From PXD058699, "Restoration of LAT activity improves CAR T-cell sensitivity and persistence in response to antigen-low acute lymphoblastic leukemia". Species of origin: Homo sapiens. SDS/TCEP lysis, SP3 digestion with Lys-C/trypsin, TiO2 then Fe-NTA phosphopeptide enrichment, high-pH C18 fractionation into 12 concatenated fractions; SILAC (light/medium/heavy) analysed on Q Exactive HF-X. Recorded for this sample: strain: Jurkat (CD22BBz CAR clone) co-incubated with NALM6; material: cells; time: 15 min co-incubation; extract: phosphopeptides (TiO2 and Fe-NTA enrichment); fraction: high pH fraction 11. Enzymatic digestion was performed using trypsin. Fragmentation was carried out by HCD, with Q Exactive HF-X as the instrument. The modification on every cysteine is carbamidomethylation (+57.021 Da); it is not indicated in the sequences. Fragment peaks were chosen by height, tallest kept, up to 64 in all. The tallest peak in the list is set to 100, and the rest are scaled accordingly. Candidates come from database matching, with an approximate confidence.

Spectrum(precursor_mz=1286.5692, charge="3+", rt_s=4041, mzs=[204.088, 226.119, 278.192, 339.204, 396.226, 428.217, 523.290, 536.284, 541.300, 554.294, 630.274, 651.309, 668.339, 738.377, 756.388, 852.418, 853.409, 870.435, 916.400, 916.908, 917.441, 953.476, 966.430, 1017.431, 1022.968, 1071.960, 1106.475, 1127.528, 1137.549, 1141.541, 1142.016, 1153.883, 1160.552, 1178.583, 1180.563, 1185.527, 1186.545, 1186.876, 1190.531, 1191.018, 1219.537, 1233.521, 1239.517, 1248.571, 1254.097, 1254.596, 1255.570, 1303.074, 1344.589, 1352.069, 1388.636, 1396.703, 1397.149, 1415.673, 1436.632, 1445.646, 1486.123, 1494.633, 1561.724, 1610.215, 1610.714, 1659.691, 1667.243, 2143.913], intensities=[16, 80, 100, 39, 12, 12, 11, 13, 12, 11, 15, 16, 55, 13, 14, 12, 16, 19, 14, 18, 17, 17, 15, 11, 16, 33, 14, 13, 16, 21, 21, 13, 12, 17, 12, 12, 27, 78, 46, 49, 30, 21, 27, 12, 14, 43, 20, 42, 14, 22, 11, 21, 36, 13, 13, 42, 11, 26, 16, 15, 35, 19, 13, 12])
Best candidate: TTPQLGSANPSTPQPAS[+79.9663]PDVSSSHSLSEYSHGQS[+79.9663]PR[+6.0201] - high, 85%
Modifications: phosphorylation on S17, phosphorylation on S34 and a heavy SILAC label on R36 | Share of listed intensity explained: 47% | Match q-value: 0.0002 | Source protein: KAT8 regulatory NSL complex subunit 1 (KANSL1, Q7Z3B3) | Position in protein: 955-990 | Precursor neutral mass: 3856.686 Da | Order not shown by the fragments: T1-Q4, G6-A8, P10-T12, P13-Q14, P15-S17, P18-V20, S21-L26, S27-E28, Y29-H31, G32-S34, P35-R36
Explained peaks: 278.192 -> y2 +PR[+6.0201] | 630.274 -> y5 +GQS[+79.9663] | 1017.431 -> y8 +YSH | 1233.521 -> y10 +SE | 916.400 -> y16++ | 1071.960 -> y19++ +PDV | 1239.517 -> y22++ +PAS[+79.9663] | 1352.069 -> y24++ +PQ | 1494.633 -> y27++ +PST | 428.217 -> b4 | 541.300 -> b5 +L | 756.388 -> b8 +GSA | 870.435 -> b9 +N | 1022.968 -> y19-H3PO4++ | 1106.475 -> y20-H3PO4++ | 1190.531 -> y22-H3PO4++ | 1303.074 -> y24-H3PO4++ | 1445.646 -> y27-H3PO4++ | 1486.123 -> y27-NH3++ | 1610.215 -> y31-H3PO4++ | 523.290 -> b5-H2O | 738.377 -> b8-H2O | 852.418 -> b9-H2O | 853.409 -> b9-NH3 | 1137.549 -> b12-H2O | 339.204 -> int PQL | 396.226 -> int PQLG | 554.294 -> int PQLGSA | 916.908 -> y16++ M+1 | 1610.714 -> y31-H3PO4++ M+1